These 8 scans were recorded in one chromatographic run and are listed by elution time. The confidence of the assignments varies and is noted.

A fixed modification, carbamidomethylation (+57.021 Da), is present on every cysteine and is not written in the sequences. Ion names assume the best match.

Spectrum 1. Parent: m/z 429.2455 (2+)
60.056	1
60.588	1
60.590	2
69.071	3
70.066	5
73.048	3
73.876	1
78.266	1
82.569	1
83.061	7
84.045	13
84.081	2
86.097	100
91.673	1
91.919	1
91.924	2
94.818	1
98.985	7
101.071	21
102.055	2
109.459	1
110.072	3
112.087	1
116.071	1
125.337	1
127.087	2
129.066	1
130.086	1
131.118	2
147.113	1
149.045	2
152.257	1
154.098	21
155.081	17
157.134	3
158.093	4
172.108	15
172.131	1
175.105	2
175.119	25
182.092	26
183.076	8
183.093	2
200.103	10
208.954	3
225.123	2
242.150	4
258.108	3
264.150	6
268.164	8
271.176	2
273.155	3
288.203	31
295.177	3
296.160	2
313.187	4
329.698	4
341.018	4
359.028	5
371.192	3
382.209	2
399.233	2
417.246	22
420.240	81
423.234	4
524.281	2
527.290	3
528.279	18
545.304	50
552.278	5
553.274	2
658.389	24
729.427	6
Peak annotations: {"175.119": "y1 +R", "288.203": "y2 +L", "417.246": "y3 +E", "545.304": "y4 +Q", "273.155": "y4^2", "658.389": "y5 +I", "329.698": "y5^2", "729.427": "y6 +A", "200.103": "b2 +QA", "313.187": "b3 +I", "158.093": "y1-NH3", "271.176": "y2-NH3", "399.233": "y3-H2O", "527.290": "y4-H2O", "528.279": "y4-NH3", "264.150": "y4-H2O^2", "182.092": "b2-H2O", "183.076": "b2-NH3", "295.177": "b3-H2O", "296.160": "b3-NH3", "423.234": "b4-H2O", "552.278": "b5-H2O", "101.071": "a1", "172.108": "a2", "420.240": "precursor-H2O^2", "242.150": "internal IQ", "258.108": "internal QE", "371.192": "internal IQE", "84.045": "immonium E-H2O", "86.097": "immonium L/I", "102.055": "immonium E", "112.087": "immonium R-NH3"}
Best match: QAIQELR
Match confidence: high
Modifications: none
Formula: C36H64N12O12
Calculated monoisotopic mass: 856.4767 Da
Matched intensity: 79%
Measured neutral mass: 856.476 Da

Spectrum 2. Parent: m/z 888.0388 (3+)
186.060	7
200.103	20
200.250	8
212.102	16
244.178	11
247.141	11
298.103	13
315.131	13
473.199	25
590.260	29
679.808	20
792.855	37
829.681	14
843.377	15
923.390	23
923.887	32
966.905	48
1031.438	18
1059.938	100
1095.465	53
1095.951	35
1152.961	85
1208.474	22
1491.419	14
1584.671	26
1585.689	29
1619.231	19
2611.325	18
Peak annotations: {"590.260": "y5", "679.808": "y12^2", "1584.671": "y14 +PE", "792.855": "y14^2", "843.377": "y15^2 +T", "923.390": "y16^2 +C", "966.905": "y17^2 +S", "1031.438": "y18^2 +E", "1059.938": "y19^2 +G", "1095.465": "y20^2 +A", "1152.961": "y21^2 +D", "473.199": "b5", "1208.474": "y22-NH3^2", "212.102": "b3-H2O", "200.103": "internal AQ", "315.131": "internal AQD", "923.887": "y16^2 13C"}
Best match: ASAQDAGESCTPEAEGRPEEPCGEK
Match confidence: fairly high
Modifications: only the fixed ones
Formula: C104H164N32O46S2
Calculated monoisotopic mass: 2661.0919 Da
Matched intensity: 76%
Measured neutral mass: 2661.095 Da

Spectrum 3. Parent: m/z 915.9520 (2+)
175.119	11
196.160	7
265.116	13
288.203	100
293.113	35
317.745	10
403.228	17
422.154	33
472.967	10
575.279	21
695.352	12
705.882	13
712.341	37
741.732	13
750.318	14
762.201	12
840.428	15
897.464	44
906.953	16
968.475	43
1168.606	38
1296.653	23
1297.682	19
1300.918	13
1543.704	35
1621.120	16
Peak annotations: {"175.119": "y1 +R", "288.203": "y2 +L", "403.228": "y3 +D", "575.279": "y5 +GD", "712.341": "y6 +H", "840.428": "y7 +K", "897.464": "y8 +G", "968.475": "y9 +A", "1168.606": "y11 +SL", "1296.653": "y12 +Q", "293.113": "b2 +YE", "422.154": "b3 +E", "750.318": "b6 +LQS", "1543.704": "b14", "265.116": "a2", "906.953": "precursor-H2O^2"}
Best match: YEELQSLAGKHGDDLR
Match confidence: high
Modifications: none
Formula: C78H123N23O28
Calculated monoisotopic mass: 1829.8908 Da
Matched intensity: 80%
Measured neutral mass: 1829.889 Da

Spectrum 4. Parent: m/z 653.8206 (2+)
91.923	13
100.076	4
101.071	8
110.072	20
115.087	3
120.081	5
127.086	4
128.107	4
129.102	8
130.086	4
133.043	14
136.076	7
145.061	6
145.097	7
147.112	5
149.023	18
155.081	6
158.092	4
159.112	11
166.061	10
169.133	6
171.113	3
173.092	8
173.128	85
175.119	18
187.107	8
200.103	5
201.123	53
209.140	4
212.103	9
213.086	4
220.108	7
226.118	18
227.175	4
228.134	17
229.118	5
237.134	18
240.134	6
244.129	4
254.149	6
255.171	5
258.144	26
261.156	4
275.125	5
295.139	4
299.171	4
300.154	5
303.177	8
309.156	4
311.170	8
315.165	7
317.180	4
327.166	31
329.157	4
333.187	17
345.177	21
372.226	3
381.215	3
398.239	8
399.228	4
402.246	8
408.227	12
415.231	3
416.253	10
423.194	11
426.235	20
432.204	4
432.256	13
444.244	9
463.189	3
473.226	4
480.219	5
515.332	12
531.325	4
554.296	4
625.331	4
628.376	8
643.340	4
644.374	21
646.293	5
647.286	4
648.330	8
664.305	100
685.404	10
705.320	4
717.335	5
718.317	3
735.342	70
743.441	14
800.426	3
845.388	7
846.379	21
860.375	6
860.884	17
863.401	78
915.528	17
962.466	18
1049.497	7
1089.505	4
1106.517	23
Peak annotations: {"147.112": "y1 +K", "333.187": "y2 +W", "962.466": "y8", "1049.497": "y9 +S", "1106.517": "y10 +G", "201.123": "b2 +SL", "258.144": "b3 +G", "345.177": "b4 +S", "432.204": "b5 +S", "129.102": "y1-H2O", "130.086": "y1-NH3", "473.226": "y8-NH3^2", "1089.505": "y10-NH3", "240.134": "b3-H2O", "327.166": "b4-H2O", "173.128": "a2", "317.180": "a4"}
Best match: SLGSSREAEGWK
Match confidence: fairly high
Modifications: none
Formula: C55H87N17O20
Calculated monoisotopic mass: 1305.6313 Da
Matched intensity: 26%
Measured neutral mass: 1305.627 Da

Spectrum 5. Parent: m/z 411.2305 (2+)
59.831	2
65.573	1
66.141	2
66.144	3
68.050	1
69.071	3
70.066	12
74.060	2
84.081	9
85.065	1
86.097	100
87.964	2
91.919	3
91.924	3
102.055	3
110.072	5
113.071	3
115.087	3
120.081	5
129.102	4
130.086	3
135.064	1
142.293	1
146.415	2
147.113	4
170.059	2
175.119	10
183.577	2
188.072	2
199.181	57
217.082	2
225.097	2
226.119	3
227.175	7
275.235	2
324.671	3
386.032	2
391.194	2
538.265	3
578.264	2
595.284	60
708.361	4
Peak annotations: {"175.119": "y1 +R", "391.194": "y3 +SE", "538.265": "y4 +F", "595.284": "y5 +G", "708.361": "y6 +I", "227.175": "b2 +LI", "199.181": "a2", "217.082": "internal SE", "86.097": "immonium L/I", "102.055": "immonium E", "120.081": "immonium F"}
Best match: LIGFSER
Match confidence: fairly high
Modifications: none
Formula: C37H60N10O11
Calculated monoisotopic mass: 820.4443 Da
Matched intensity: 74%
Measured neutral mass: 820.446 Da

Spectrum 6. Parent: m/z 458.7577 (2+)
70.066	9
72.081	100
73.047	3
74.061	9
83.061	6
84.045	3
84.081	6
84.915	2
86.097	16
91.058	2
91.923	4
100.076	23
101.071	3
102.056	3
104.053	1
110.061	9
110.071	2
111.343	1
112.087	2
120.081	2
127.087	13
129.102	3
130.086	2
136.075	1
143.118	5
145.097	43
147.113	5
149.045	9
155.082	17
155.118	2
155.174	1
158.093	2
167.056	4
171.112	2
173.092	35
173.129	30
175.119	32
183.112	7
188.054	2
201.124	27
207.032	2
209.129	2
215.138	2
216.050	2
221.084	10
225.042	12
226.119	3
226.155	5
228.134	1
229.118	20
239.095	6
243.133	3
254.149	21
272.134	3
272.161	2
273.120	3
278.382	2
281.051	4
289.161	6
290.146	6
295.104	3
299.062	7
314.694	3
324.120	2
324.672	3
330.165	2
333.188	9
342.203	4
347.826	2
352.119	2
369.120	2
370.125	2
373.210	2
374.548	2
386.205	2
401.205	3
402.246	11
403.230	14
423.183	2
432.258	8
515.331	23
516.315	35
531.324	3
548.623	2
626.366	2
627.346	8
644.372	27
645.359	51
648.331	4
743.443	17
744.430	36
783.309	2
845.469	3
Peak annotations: {"147.113": "y1 +K", "531.324": "y5", "645.359": "y7 +GG", "744.430": "y8 +V", "845.469": "y9 +T", "173.092": "b2 +AT", "272.161": "b3 +V", "386.205": "b5 +GG", "129.102": "y1-H2O", "130.086": "y1-NH3", "401.205": "y4-NH3", "627.346": "y7-H2O", "155.082": "b2-H2O", "254.149": "b3-H2O", "145.097": "a2", "143.118": "internal GL-CO", "171.112": "internal GL", "173.129": "internal TV-CO", "183.112": "internal TV-H2O", "201.124": "internal TV", "228.134": "internal GGL", "70.066": "immonium P", "72.081": "immonium V", "74.061": "immonium T", "84.081": "immonium K-NH3", "86.097": "immonium L/I"}
Best match: ATVGGLSPSK
Match confidence: fairly high
Modifications: none
Formula: C39H69N11O14
Calculated monoisotopic mass: 915.5025 Da
Matched intensity: 52%
Measured neutral mass: 915.501 Da

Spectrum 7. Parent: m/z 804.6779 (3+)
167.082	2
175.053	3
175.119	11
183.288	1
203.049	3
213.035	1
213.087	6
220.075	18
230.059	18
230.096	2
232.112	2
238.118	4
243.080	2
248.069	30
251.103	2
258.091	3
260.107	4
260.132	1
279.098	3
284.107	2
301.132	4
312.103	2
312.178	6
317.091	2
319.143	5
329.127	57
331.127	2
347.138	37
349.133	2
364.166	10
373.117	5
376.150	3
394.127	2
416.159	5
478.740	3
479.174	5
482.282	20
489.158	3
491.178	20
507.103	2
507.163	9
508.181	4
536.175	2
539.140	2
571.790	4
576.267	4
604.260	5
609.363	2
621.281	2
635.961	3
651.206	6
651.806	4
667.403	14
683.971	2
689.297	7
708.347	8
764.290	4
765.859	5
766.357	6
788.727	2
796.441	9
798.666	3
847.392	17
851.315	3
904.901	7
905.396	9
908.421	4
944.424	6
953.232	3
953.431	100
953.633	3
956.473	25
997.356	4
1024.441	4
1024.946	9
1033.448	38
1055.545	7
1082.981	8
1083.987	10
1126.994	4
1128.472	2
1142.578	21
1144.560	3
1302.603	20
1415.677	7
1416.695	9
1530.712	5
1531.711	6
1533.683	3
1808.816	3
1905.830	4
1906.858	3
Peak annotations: {"175.119": "y1 +R", "312.178": "y2 +H", "482.282": "y4 +GL", "667.403": "y6 +GK", "796.441": "y7 +E", "956.473": "y8 +C", "478.740": "y8^2", "1055.545": "y9 +V", "1142.578": "y10 +S", "571.790": "y10^2", "1302.603": "y11 +C", "651.806": "y11^2", "1415.677": "y12 +L", "708.347": "y12^2", "1530.712": "y13 +D", "765.859": "y13^2", "847.392": "y14^2 +Y", "1808.816": "y15 +D", "904.901": "y15^2", "953.431": "y16^2 +P", "1033.448": "y17^2 +C", "689.297": "y17^3", "1082.981": "y18^2 +V", "248.069": "b2 +CS", "347.138": "b3 +V", "507.163": "b4 +C", "944.424": "y16-H2O^2", "1024.441": "y17-H2O^2", "230.059": "b2-H2O", "329.127": "b3-H2O", "489.158": "b4-H2O", "220.075": "a2", "319.143": "a3", "479.174": "a4", "798.666": "precursor-H2O^3", "213.087": "internal PD", "230.096": "internal CP-CO", "232.112": "internal VC-CO", "251.103": "internal DY-CO", "258.091": "internal CP", "260.107": "internal VC", "279.098": "internal DY", "373.117": "internal CPD", "376.150": "internal PDY", "394.127": "internal DYD", "491.178": "internal PDYD", "604.260": "internal PDYDL", "764.290": "internal PDYDLC", "766.357": "y13^2 13C", "905.396": "y15^2 13C", "1024.946": "y17-H2O^2 13C", "1531.711": "y13 13C"}
Best match: CSVCPDYDLCSVCEGKGLHR
Match confidence: high
Modifications: only the fixed ones
Formula: C97H154N30O34S4
Calculated monoisotopic mass: 2411.0127 Da
Matched intensity: 83%
Measured neutral mass: 2411.012 Da

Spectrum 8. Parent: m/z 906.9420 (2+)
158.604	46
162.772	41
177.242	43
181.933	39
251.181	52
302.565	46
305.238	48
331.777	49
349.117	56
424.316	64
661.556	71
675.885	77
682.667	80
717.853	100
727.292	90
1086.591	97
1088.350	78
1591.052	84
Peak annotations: -
Best match: unidentified
Measured neutral mass: 1811.869 Da

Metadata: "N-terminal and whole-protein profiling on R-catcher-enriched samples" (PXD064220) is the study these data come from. Organism: Homo sapiens. The study purifies N-terminally arginylated proteins and their interacting partners from human cell lines (HMEC and T-47D) using the R-catcher affinity reagent. The enriched proteins are profiled by N-terminomics and whole-protein proteomics. These runs are the whole-protein (global) analysis, split into high-pH reversed-phase fractions across four samples. Experimental condition: material: cell line lysate, R-catcher-enriched proteins; treatment: R-catcher pull-down (N-terminal arginylation binder); extract: whole-protein tryptic digest, high-pH RPLC fractionated; fraction: high-pH fraction 11. Enzyme used for proteolysis: trypsin. Acquisition details: instrument Q Exactive, fragmentation HCD.